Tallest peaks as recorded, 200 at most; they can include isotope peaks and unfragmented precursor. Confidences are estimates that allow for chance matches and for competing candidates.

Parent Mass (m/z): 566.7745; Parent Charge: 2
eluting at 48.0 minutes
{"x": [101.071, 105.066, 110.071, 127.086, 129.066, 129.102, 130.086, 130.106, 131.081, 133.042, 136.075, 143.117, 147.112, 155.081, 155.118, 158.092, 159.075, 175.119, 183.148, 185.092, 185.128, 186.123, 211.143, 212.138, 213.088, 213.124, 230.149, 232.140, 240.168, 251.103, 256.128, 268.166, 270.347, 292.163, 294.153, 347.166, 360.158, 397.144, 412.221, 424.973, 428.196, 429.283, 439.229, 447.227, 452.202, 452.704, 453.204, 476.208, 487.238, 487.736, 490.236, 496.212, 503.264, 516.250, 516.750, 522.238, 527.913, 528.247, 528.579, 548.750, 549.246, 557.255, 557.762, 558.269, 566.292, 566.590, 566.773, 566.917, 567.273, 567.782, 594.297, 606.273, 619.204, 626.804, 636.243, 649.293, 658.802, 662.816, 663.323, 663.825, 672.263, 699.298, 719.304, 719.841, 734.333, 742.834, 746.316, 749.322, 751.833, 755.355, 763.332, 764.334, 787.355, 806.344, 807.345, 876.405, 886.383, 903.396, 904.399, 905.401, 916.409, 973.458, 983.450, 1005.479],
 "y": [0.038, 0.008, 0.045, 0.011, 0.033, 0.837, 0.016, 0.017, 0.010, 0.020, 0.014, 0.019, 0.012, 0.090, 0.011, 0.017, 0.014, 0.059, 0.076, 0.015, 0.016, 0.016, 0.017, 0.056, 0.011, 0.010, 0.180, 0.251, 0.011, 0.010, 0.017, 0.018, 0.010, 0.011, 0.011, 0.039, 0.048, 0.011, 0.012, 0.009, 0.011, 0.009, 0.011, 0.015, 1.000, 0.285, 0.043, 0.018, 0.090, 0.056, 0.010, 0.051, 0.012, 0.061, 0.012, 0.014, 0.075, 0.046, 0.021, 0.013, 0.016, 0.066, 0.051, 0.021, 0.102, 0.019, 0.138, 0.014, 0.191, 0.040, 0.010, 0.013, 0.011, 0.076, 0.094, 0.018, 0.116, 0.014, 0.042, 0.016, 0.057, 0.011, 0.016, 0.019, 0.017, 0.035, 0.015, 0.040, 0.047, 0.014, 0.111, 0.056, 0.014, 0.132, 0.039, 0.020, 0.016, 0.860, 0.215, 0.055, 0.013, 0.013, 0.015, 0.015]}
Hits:
  TKPGIC(cam)EN(deam)GR (confidence 99%)
Intensity explained: 58%; Order not fixed by the main ion series: none
Fragment ions: 127.086 [internal-PG-28], 133.042 [immonium C(cam)], 155.081 [internal-PG], 158.092 [y1-17], 175.119 [y1], 212.138 [b2-18], 213.124 [b2-17], 230.149 [b2], 232.140 [y2], 268.166 [internal-PGI], 347.166 [y3], 428.196 [internal-PGIC(cam)], 452.202 [y8^2], 452.704 [y8^2+i], 453.204 [y8^2+2i], 476.208 [y4], 516.250 [y9^2], 516.750 [y9^2+i], 566.773 [precursor^2], 567.273 [precursor^2+i], 636.243 [y5], 672.263 [internal-PGIC(cam)EN(deam)], 749.322 [y6], 806.344 [y7], 807.345 [y7+i], 903.396 [y8], 904.399 [y8+i], 905.401 [y8+2i]

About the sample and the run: The sample was obtained from Homo sapiens. Recorded for this sample: fraction: 02. Spectra were acquired by HCD fragmentation.